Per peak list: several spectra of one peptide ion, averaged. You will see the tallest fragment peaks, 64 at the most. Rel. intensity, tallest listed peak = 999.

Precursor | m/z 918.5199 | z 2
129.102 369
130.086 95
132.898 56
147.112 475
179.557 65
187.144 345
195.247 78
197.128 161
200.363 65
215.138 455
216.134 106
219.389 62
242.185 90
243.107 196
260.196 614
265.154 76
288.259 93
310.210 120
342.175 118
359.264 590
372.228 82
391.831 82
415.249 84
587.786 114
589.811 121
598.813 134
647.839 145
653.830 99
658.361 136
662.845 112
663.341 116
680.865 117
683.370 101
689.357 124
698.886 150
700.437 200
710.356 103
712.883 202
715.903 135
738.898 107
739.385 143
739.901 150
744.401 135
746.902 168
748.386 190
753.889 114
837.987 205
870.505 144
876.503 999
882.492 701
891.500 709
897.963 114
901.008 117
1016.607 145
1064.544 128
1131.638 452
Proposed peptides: {"LTISK[+162.0528]DTSKNQVVLK": "98%"}
Modifications: a hexose on K5
Elemental formula: C79H142N20O29
Theoretical neutral mass: 1835.0252 Da
Explained intensity: 39%
Backbone bonds with an ion: 8 of 14
Order not fixed by the main ion series: L1-T2, I3-S4, T7-K9, N10-V12
Ion assignments:
  147.112 y1
  260.196 y2
  359.264 y3
  700.437 y6
  1016.607 y9
  1131.638 y10
  215.138 b2
  415.249 b4
  739.385 b12^2+
  129.102 y1-18
  130.086 y1-17
  242.185 y2-18
  197.128 b2-18
  310.210 b3-18
  187.144 a2
  342.175 internal NQV

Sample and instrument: Fragmentation method: HCD.